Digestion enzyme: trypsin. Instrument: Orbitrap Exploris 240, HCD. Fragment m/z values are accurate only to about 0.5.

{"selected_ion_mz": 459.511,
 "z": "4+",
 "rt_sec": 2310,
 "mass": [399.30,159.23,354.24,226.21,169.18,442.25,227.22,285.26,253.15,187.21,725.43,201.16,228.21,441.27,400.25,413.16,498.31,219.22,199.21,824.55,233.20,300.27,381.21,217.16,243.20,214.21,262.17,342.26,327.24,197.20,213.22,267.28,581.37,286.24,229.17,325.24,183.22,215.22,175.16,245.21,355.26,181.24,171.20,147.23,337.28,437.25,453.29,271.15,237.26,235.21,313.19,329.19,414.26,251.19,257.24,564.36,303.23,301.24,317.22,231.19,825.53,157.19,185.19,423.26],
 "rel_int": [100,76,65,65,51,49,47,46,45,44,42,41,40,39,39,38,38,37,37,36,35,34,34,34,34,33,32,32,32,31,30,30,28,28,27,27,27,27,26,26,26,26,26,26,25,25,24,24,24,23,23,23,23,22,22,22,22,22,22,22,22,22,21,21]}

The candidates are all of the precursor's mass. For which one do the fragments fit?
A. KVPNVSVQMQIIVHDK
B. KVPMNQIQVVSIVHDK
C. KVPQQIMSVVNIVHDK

C: KVPQQIMSVVNIVHDK.

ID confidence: secure, 99%
Ions assigned:
- y1, 147.23
- y2, 262.17
- y3, 399.30
- y4, 498.31
- y6, 725.43
- y7, 824.55
- b3, 325.24
- b4, 453.29
- b5, 581.37